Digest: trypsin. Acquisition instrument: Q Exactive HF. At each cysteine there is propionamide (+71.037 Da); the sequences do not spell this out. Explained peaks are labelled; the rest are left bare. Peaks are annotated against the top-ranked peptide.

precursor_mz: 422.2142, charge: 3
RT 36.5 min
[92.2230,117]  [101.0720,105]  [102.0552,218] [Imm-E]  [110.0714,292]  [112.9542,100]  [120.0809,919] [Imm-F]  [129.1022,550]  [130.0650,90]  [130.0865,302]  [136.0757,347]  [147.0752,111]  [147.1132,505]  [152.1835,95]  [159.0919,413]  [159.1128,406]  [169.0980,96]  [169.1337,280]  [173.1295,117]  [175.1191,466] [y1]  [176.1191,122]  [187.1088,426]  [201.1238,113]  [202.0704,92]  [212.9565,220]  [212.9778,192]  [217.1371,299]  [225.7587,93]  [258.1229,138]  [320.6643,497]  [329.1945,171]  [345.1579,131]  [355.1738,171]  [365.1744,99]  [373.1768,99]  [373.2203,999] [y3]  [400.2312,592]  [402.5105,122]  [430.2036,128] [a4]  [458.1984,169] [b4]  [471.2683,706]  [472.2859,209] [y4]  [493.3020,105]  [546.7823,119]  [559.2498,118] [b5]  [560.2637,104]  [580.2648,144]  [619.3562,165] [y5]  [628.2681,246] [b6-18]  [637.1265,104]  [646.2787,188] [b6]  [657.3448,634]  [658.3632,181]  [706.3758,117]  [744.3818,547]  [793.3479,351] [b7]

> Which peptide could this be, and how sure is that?
1) RGN[Deamidated]ETSFVPTR (95%)

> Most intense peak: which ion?
The identity of the m/z 373.2203 peak is y3: the last 3 residues (PTR), charge 1+.